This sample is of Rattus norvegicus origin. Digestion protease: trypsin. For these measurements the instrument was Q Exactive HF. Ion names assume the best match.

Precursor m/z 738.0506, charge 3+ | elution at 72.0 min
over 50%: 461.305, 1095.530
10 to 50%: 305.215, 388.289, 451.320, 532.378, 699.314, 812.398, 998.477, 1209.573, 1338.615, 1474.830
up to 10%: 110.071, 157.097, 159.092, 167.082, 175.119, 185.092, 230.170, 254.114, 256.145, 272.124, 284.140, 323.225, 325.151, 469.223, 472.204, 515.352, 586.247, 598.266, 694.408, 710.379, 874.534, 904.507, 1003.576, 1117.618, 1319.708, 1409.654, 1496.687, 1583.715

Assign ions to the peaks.
175.119 y1 | 469.223 y3 | 598.266 y4 | 699.314 y5 | 812.398 y6 | 998.477 y7 | 1095.530 y8 | 1209.573 y9 | 1338.615 y10 | 1409.654 y11 | 1496.687 y12 | 1583.715 y13 | 532.378 b2 | 874.534 b6 | 1003.576 b7 | 1117.618 b8 | 515.352 b2-NH3 | 157.097 int. PS-CO | 167.082 int. PS-H2O | 185.092 int. PS | 254.114 int. PSS-H2O | 256.145 int. PW-CO | 272.124 int. PSS | 284.140 int. PW | 472.204 int. PSSAE | 586.247 int. PSSAEN | 159.092 W immonium | 305.215 intact tag

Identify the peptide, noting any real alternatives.
  VK[+304.2071]PSSAENPWLTEYMR (99%)

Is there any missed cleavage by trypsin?
Missed cleavages: none.

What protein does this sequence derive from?
Centriole, cilia and spindle-associated protein (Ccsap, A0ABK0LGN9), residues 326 to 341.

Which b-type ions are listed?
b2, b6, b7 and b8.

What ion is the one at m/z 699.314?
For m/z 699.314, the assignment is y5: the last 5 residues (TEYMR), charge 1+.